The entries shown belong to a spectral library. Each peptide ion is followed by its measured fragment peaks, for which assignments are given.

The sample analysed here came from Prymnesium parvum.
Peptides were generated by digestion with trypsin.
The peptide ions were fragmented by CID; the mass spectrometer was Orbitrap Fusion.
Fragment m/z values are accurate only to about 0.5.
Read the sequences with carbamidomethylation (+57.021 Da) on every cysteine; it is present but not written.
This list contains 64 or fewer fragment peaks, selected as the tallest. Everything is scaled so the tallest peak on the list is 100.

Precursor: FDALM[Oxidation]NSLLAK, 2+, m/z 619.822
m/z 217.09; height 13
m/z 218.18; height 25; annotation y2
m/z 235.12; height 8; annotation a2
m/z 263.14; height 39; annotation b2
m/z 299.16; height 4
m/z 300.14; height 13
m/z 331.26; height 27; annotation y3
m/z 333.79; height 4
m/z 334.16; height 39; annotation b3
m/z 354.20; height 4
m/z 396.68; height 4
m/z 401.19; height 11
m/z 419.23; height 12; annotation a4
m/z 444.45; height 12; annotation y4 or y8-18(2+)
m/z 447.18; height 25; annotation b4
m/z 453.27; height 8; annotation y8(2+)
m/z 485.21; height 4
m/z 488.83; height 34; annotation y9(2+)
m/z 519.91; height 7
m/z 526.17; height 5
m/z 526.67; height 4
m/z 531.35; height 15; annotation y5
m/z 533.67; height 5
m/z 562.30; height 5
m/z 566.24; height 4
m/z 576.19; height 7; annotation b5-18
m/z 580.32; height 5
m/z 587.81; height 12
m/z 588.23; height 4
m/z 594.33; height 18; annotation b5
m/z 597.79; height 5
m/z 601.27; height 9
m/z 601.84; height 4
m/z 602.36; height 6
m/z 604.98; height 10
m/z 610.35; height 7
m/z 610.86; height 70; annotation precursor-18(2+)
m/z 611.36; height 12
m/z 644.27; height 4
m/z 645.42; height 49; annotation y6
m/z 696.33; height 4
m/z 708.27; height 4; annotation b6
m/z 753.47; height 11
m/z 754.36; height 5
m/z 766.44; height 4
m/z 779.43; height 43
m/z 779.92; height 8
m/z 792.42; height 100; annotation y7
m/z 793.12; height 4
m/z 795.25; height 5; annotation b7
m/z 815.99; height 6
m/z 891.40; height 5; annotation b8-17
m/z 905.55; height 42; annotation y8
m/z 906.40; height 4; annotation y8 iso1
m/z 908.53; height 10; annotation b8
m/z 954.58; height 8
m/z 976.59; height 52; annotation y9
m/z 1003.46; height 6; annotation b9-18
m/z 1004.32; height 5
m/z 1004.66; height 4
m/z 1021.57; height 22; annotation b9
m/z 1075.66; height 6
m/z 1091.45; height 5
m/z 1092.57; height 17; annotation b10
Probability: 99%

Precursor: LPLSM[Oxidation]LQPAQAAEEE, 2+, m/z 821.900
m/z 259.02; height 6; annotation y2-18
m/z 272.17; height 3
m/z 277.12; height 6; annotation y2
m/z 401.19; height 4
m/z 406.06; height 5; annotation y3
m/z 445.32; height 3
m/z 477.08; height 6; annotation y4
m/z 477.43; height 3
m/z 548.23; height 14; annotation y5
m/z 564.31; height 3
m/z 568.37; height 2
m/z 583.81; height 3
m/z 600.24; height 3
m/z 619.28; height 5
m/z 622.83; height 3
m/z 671.45; height 6; annotation b6
m/z 676.29; height 7; annotation y6
m/z 683.81; height 7
m/z 697.13; height 5
m/z 697.52; height 4
m/z 704.07; height 2
m/z 713.16; height 5
m/z 713.98; height 3
m/z 714.32; height 3
m/z 714.93; height 3
m/z 721.22; height 3
m/z 740.49; height 2
m/z 742.34; height 2
m/z 748.36; height 14
m/z 776.21; height 4
m/z 777.46; height 3
m/z 780.90; height 3
m/z 781.38; height 3; annotation b7-18
m/z 782.21; height 3
m/z 789.40; height 3
m/z 790.36; height 3
m/z 790.90; height 3
m/z 793.35; height 3
m/z 798.63; height 4
m/z 799.49; height 100; annotation b7
m/z 800.47; height 5; annotation b7 iso1
m/z 803.39; height 6
m/z 804.31; height 3
m/z 810.45; height 3
m/z 812.36; height 18
m/z 812.89; height 20; annotation precursor-18(2+)
m/z 844.35; height 81; annotation y8
m/z 960.55; height 2
m/z 967.54; height 10; annotation b9
m/z 968.53; height 6; annotation b9 iso1
m/z 969.04; height 7
m/z 969.48; height 3
m/z 972.50; height 5; annotation y9
m/z 981.50; height 3
m/z 1006.58; height 3
m/z 1062.18; height 4
m/z 1085.50; height 4; annotation y10
m/z 1095.58; height 28; annotation b10
m/z 1166.56; height 17; annotation b11
m/z 1170.46; height 5
m/z 1181.77; height 2
m/z 1237.69; height 21; annotation b12
m/z 1241.66; height 3
m/z 1366.72; height 20; annotation b13
Probability: 99%